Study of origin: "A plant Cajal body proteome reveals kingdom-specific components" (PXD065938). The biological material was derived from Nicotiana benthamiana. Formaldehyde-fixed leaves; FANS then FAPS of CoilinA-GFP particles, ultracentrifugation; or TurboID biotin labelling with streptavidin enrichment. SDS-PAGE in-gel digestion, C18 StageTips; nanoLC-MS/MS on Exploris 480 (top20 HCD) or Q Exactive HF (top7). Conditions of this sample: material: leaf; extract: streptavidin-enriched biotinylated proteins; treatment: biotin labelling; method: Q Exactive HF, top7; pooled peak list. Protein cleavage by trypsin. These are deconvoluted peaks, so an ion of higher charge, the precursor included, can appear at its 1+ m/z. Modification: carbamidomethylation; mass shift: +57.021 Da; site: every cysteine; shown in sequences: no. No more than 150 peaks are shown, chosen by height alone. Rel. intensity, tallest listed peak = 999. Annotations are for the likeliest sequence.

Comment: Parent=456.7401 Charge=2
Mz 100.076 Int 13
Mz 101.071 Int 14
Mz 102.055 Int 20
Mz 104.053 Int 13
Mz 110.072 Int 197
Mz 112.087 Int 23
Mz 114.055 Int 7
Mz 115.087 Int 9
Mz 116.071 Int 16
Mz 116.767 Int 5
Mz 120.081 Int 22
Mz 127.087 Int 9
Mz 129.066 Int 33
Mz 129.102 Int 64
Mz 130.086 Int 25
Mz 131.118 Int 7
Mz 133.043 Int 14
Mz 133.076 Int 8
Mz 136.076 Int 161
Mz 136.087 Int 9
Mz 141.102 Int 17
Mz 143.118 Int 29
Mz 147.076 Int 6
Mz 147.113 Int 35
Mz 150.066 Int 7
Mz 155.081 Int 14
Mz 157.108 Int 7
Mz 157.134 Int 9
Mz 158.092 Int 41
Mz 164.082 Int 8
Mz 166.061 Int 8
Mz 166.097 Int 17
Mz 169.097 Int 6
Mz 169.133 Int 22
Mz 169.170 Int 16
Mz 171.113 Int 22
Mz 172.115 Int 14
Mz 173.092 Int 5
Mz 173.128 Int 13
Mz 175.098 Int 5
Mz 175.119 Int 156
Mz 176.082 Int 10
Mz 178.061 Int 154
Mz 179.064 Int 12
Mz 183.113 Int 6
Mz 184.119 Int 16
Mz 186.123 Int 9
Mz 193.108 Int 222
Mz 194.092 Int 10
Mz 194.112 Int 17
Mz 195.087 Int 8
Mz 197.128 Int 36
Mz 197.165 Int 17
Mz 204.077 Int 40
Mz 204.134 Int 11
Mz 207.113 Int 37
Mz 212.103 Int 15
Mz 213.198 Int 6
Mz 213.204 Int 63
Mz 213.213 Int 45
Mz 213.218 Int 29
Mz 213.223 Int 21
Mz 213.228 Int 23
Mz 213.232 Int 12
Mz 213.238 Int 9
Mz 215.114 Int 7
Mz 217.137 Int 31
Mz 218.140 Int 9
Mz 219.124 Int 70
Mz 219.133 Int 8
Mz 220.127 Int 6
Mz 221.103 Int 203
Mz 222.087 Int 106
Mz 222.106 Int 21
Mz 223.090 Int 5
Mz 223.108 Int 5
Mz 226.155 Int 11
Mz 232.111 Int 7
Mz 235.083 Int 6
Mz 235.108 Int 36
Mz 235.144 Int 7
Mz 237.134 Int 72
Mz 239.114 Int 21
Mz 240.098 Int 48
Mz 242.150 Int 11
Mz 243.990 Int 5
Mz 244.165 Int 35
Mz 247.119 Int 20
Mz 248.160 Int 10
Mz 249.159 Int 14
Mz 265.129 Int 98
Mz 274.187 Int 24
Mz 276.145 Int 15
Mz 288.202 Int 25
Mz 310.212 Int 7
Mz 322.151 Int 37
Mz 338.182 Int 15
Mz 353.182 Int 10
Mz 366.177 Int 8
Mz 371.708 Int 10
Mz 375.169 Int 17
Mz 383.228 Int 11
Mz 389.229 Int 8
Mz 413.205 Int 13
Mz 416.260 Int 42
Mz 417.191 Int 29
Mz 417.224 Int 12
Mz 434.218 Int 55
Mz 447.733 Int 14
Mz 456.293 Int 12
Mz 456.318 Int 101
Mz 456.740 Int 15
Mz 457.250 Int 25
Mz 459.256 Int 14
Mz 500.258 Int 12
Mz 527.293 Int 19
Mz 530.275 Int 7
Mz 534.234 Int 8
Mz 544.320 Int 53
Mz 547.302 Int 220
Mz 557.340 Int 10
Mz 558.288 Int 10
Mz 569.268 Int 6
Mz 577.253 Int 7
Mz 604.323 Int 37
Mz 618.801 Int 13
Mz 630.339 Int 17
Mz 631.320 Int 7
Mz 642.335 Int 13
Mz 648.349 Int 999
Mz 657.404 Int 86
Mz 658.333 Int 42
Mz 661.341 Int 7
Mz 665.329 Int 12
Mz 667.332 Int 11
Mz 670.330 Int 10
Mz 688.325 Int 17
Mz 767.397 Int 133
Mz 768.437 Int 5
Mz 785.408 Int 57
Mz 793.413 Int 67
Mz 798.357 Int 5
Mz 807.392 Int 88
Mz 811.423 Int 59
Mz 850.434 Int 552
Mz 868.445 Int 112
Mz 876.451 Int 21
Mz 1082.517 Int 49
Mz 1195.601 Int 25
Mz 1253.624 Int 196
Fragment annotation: y5 648.349; y4 547.302; immonium H 110.072; y1 175.119; y6-H2O 767.397; b2 265.129; a2 237.134; y6 785.408; y3 434.218; y1-NH3 158.092; y3-NH3 417.191; y2 274.187; immonium R-NH3 112.087; b2-H2O 247.119; y5-H2O 630.339; int(TLC) 375.169; precursor 2+ 456.740; a3 338.182; immonium C(cam) 133.043; precursor-H2O 2+ 447.733; a1 100.076; b3 366.177; y5-NH3 631.320; y1-H2O 157.108; y4-NH3 530.275
Assignment: (+26)-THTLCVR - 0.80
Neutral mass: 911.466 Da